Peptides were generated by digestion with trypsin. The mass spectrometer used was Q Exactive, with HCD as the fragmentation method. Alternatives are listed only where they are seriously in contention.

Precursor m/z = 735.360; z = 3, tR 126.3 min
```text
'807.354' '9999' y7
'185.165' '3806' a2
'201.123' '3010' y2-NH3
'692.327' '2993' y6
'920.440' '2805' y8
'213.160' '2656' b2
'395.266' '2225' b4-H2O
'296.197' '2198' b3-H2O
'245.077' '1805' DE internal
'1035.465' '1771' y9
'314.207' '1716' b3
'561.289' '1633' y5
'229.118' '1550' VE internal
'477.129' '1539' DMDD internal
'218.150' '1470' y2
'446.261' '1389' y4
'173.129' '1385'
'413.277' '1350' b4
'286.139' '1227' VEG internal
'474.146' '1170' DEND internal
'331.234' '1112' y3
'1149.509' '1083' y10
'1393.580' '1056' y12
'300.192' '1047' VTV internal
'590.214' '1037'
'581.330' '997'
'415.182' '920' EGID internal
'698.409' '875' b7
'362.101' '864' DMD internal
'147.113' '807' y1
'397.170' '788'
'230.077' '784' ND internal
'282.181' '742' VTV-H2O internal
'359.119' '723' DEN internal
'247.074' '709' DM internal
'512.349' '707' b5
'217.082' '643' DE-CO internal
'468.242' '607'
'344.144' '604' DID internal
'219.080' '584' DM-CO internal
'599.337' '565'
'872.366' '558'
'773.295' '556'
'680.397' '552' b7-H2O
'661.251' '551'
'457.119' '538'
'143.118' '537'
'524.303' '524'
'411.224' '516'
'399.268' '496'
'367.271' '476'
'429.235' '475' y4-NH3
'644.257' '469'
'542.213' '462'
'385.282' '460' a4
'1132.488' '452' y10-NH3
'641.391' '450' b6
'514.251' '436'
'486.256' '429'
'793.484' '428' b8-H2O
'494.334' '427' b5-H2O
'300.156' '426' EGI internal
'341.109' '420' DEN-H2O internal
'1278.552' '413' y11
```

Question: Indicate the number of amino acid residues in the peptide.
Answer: 20 residues.

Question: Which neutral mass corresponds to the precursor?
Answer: The m/z less the proton mass (1.00728), all multiplied by 3, is 2203.058 Da.

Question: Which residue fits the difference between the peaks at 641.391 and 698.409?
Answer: The residue matching the gap of 57.018 is glycine (G), residue mass 57.021.

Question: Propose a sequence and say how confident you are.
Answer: IVTVVEGIDENDIDMDDLAK, probability 99%

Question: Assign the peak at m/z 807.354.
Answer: At m/z 807.354: y7, corresponding to the last 7 residues (DMDDLAK), charge 1+.